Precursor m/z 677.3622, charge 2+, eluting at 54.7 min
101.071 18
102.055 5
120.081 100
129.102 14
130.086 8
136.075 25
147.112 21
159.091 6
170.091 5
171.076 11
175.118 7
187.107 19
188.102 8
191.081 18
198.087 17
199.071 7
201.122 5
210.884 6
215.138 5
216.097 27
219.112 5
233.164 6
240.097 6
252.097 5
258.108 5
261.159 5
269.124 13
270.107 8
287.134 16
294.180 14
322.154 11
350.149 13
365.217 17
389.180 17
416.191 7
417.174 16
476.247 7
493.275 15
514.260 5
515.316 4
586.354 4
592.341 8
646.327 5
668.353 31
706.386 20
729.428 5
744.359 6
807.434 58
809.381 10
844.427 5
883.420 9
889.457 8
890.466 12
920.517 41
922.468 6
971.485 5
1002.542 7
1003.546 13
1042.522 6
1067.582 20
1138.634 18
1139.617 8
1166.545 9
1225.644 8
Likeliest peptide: QSAFLTNVQAFK (prob. 0.99)
Formula: C62H96N16O18
Precursor error: +0.7 ppm
Backbone bonds with an ion: 11 of 11
Source protein: Uncharacterized protein LOC116295926 (LOC116295926, A0A6P8I4M2)
Position in protein: 233-244
Observed mass: 1352.710 Da
Order not shown by the fragments: none
Explained peaks:
mz,ion
147.112,y(1)
294.180,y(2)
365.217,y(3)
493.275,y(4)
592.341,y(5)
706.386,y(6)
807.434,y(7)
920.517,y(8)
1067.582,y(9)
1225.644,y(11)
216.097,b(2)
287.134,b(3)
129.102,y(1)-H2O
130.086,y(1)-NH3
476.247,y(4)-NH3
198.087,b(2)-H2O
199.071,b(2)-NH3
269.124,b(3)-H2O
270.107,b(3)-NH3
416.191,b(4)-H2O
417.174,b(4)-NH3
744.359,b(7)-H2O
971.485,b(9)-H2O
1042.522,b(10)-H2O
101.071,a(1)
188.102,a(2)
668.353,precursor-H2O++
215.138,int(LT)
219.112,int(AF)
233.164,int(FL-CO)
261.159,int(FL)
120.081,imm. F

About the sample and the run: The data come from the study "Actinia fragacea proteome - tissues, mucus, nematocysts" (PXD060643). Sample: Actinia fragacea. Conditions of this sample: material: nematocysts; extract: SDT buffer protein extract, trypsin digest. Proteolytic enzyme: trypsin. Data acquired on Q Exactive HF.